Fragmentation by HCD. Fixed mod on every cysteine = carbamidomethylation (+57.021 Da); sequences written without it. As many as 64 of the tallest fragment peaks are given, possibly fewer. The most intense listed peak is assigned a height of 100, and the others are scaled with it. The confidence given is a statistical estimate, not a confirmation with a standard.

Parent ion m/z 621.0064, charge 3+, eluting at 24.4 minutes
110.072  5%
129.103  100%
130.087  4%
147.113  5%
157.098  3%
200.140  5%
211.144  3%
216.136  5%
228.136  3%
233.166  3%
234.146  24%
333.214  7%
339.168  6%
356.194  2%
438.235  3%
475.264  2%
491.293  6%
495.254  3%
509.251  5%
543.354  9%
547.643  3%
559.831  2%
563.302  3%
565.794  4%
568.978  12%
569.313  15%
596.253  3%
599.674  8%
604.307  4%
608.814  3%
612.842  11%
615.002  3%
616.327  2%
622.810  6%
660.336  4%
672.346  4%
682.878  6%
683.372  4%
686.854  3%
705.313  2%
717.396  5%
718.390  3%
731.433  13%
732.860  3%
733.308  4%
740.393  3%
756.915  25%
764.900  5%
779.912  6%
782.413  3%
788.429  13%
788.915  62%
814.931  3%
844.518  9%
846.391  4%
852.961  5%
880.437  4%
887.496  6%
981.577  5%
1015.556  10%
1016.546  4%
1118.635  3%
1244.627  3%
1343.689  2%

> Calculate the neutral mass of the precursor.
Neutral mass = 3 × (m/z − 1.00728) = 1859.997 Da.

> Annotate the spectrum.
129.103 (a2), 788.915 (y14++), 756.915 (y14-CH4SO++), 234.146 (y2), 569.313 (y15+++ isotope), 731.433 (y7), 568.978 (y15+++), 543.354 (y5), 844.518 (y8), 599.674 (p-CH4SO+++), 333.214 (y3), 682.878 (y12++), 491.293 (y9++), 779.912 (y14-H2O++), 981.577 (y9), 509.251 (b9++), 110.072 (imm H), 852.961 (y15++), 764.900 (b14++), 216.136 (y2-H2O), 147.113 (y1), 733.308 (int. PDVM[Oxidation]HH), 130.087 (y1-NH3), 565.794 (b10++), 880.437 (b8), 596.253 (int. PDVM[Oxidation]H), 211.144 (int. PL), 1118.635 (y10), 157.098 (b2), 740.393 (y13++), 615.002 (p-H2O+++)

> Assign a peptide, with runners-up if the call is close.
GVKPDVM[Oxidation]HHISTPLVSK - 99%